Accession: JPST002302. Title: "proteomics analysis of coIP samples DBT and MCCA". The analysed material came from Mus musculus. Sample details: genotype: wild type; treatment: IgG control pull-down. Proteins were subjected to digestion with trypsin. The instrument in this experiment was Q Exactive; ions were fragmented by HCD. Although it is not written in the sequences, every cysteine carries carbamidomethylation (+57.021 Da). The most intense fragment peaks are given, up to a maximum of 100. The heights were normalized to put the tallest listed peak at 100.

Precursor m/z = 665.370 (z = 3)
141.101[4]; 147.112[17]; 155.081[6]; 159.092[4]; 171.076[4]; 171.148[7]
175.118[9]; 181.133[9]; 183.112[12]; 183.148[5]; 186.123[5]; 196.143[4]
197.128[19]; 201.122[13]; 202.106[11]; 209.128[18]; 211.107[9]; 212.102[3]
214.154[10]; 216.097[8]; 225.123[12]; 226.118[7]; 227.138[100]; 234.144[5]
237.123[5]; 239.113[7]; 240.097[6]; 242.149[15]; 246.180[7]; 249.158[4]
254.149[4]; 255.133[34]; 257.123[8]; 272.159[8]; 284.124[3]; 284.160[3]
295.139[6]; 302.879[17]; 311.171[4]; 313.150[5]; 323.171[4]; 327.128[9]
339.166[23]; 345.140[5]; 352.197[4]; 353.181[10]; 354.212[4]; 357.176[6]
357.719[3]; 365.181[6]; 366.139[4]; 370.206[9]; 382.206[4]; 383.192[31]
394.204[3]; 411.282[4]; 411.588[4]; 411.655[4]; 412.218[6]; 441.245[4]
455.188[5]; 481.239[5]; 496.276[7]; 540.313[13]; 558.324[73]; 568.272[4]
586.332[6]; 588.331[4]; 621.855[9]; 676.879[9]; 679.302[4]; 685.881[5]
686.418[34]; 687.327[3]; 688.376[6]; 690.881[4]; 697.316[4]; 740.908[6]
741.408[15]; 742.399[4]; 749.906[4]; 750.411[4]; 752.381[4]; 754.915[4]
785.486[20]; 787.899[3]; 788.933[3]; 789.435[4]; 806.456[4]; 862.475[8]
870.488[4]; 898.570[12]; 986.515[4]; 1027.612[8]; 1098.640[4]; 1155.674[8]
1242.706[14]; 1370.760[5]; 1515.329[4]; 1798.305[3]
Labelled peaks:
| m/z | ion |
|---|---|
| 147.112 | y1 |
| 155.081 | internal PG |
| 214.154 | internal QL-CO |
| 216.097 | internal QS |
| 226.118 | internal PGA |
| 227.138 | a2 |
| 237.123 | b2-H2O |
| 242.149 | internal QL |
| 246.180 | y2 |
| 255.133 | b2 |
| 257.123 | internal QQ |
| 313.150 | internal PGAS |
| 345.140 | internal SGAE |
| 354.212 | internal KPGA |
| 365.181 | b3-H2O |
| 370.206 | internal QLQ |
| 383.192 | b3 |
| 412.218 | internal PGASV |
| 496.276 | b4 |
| 540.313 | y6-H2O |
| 558.324 | y6 |
| 621.855 | y13++ |
| 676.879 | y14-H2O++ |
| 685.881 | y14++ |
| 686.418 | y7 |
| 740.908 | y15-H2O++ |
| 749.906 | y15++ |
| 750.411 | y15++ isotope |
| 785.486 | y8 |
| 806.456 | y16++ |
| 870.488 | y17++ |
| 898.570 | y9 |
| 1027.612 | y10 |
| 1098.640 | y11 |
| 1155.674 | y12 |
| 1242.706 | y13 |
| 1370.760 | y14 |
Peptide candidates:
* [Delta:H(2)C(2)]-EVQLQQSGAELVKPGASVK	probable
Theoretical neutral mass: 1993.0844 Da
Share of listed intensity explained: 57%
Cleavages seen: 14 of 18
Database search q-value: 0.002
Measured neutral mass: 1993.088 Da
Residues the ladder does not order: E1-V2, P14-S17